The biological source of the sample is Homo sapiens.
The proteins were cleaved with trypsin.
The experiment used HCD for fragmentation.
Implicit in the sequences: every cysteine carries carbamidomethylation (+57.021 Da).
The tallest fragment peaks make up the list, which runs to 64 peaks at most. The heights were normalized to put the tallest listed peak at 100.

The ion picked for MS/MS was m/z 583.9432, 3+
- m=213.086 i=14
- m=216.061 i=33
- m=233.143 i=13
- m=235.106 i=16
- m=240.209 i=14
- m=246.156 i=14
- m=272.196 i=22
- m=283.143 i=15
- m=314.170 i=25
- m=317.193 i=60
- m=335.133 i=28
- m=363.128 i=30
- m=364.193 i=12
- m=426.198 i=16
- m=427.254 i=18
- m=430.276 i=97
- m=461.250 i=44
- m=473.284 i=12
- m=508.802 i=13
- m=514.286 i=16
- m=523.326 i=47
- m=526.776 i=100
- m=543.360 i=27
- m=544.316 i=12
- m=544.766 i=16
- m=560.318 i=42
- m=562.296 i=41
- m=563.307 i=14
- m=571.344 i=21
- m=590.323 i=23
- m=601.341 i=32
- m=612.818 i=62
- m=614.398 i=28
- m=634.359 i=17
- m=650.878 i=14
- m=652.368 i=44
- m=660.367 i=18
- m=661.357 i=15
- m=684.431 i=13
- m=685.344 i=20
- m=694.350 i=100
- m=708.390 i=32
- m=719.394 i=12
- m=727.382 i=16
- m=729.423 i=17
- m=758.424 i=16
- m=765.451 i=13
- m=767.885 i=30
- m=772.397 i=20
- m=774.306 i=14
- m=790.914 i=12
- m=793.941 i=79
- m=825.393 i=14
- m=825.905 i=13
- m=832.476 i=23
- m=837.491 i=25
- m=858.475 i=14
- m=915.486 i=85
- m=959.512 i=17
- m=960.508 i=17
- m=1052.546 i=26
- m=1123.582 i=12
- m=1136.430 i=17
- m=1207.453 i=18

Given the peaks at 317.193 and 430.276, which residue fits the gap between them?
It works out to 113.083, which fits leucine or isoleucine (L/I) (residue mass 113.084).

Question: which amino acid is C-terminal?
Arginine, symbol R.

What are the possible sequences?
(+43.01)-GDFYTAHGEDALLAAR
Probability: 99%

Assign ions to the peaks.
246.156 (y2), 317.193 (y3), 430.276 (y4), 543.360 (y5), 614.398 (y6), 729.423 (y7), 915.486 (y9), 1052.546 (y10), 526.776 (y10^2), 1123.582 (y11), 562.296 (y11^2), 612.818 (y12^2), 694.350 (y13^2), 767.885 (y14^2), 825.393 (y15^2), 216.061 (b2), 363.128 (b3), 1136.430 (b10), 1207.453 (b11), 685.344 (y13-H2O^2), 335.133 (a3)